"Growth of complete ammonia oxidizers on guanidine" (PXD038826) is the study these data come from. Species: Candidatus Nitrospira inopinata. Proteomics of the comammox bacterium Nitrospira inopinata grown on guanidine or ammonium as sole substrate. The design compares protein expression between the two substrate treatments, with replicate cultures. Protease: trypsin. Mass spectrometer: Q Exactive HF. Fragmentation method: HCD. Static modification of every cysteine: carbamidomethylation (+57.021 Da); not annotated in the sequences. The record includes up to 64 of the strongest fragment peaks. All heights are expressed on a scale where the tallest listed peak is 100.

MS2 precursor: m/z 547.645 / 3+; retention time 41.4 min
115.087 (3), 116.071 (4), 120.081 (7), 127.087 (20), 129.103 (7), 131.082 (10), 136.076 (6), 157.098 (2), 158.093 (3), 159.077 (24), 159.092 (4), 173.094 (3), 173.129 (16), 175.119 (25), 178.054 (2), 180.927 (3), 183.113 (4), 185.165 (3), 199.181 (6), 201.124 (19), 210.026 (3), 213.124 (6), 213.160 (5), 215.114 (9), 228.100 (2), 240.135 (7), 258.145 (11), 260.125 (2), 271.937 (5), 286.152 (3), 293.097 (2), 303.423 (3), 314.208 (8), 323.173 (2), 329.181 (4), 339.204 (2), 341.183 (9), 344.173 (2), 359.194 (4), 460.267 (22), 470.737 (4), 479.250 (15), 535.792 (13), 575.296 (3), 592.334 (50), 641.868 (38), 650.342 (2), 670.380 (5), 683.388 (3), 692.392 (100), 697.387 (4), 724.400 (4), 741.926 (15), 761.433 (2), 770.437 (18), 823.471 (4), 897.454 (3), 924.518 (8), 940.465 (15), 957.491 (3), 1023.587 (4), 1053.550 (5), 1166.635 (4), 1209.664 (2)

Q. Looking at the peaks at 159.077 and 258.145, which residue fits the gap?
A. The residue mass of valine (V) is 99.068, which matches the gap of 99.068.

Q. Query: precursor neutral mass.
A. 1639.913 Da, from (m/z − 1.00728) × 3.

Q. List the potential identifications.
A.
* TGVTVIIPREDVWR 0.99

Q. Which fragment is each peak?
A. 129.103 = internal GV-CO; 131.082 = a2; 157.098 = internal GV; 158.093 = y1-NH3; 159.077 = b2; 159.092 = immonium W; 173.129 = internal VT-CO; 175.119 = y1; 183.113 = internal VT-H2O; 185.165 = internal VI-CO; 201.124 = internal VT; 213.160 = internal VI; 240.135 = b3-H2O; 258.145 = b3; 286.152 = internal RE; 314.208 = internal TVI; 341.183 = b4-H2O; 344.173 = y2-NH3; 359.194 = b4; 460.267 = y3; 470.737 = y7-NH3^2; 479.250 = y7^2; 535.792 = y8^2; 575.296 = y4; 592.334 = y9^2; 641.868 = y10^2; 683.388 = y11-H2O^2; 692.392 = y11^2; 741.926 = y12^2; 761.433 = y13-H2O^2; 770.437 = y13^2; 940.465 = y7-NH3; 957.491 = y7; 1053.550 = y8-NH3; 1166.635 = y9-NH3

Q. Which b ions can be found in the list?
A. b2, b3 and b4.

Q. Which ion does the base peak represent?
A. Ion y11^2 is the peak at m/z 692.392: the last 11 residues (TVIIPREDVWR), charge 2+.